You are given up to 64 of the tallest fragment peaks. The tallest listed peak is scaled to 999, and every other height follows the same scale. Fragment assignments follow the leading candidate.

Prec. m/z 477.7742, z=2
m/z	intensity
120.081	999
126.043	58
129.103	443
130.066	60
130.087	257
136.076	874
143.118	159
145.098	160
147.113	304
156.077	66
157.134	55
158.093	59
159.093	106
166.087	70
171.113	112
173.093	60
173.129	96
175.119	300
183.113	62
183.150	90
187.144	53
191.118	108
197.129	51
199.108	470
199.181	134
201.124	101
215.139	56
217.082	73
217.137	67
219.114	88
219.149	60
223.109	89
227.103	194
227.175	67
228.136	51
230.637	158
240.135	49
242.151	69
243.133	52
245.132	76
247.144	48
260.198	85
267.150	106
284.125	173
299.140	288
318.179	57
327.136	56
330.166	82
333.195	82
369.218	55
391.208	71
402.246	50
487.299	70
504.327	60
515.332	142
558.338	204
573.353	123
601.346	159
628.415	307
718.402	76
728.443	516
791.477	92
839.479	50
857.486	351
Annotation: {"175.119": "y1 +R", "402.246": "y3 +NI", "515.332": "y4 +L", "628.415": "y5 +L", "791.477": "y6 +Y", "327.136": "b2 +YY", "158.093": "y1-17", "299.140": "a2", "136.076": "immonium Y"}
Hits:
#1 YYLLNIR: very high
Error: +0.4 ppm; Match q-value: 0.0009; Organism: Mus musculus; Order not shown by the fragments: N5-I6

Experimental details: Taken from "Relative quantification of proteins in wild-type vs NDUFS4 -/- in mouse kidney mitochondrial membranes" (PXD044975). The sample was prepared from Mus musculus. Experimental condition: material: kidney mitochondrial membranes; genotype: wild type; health: healthy; time: age 4-5 weeks. enzyme=trypsin. The spectra come from Q Exactive HF, and fragmentation was by HCD.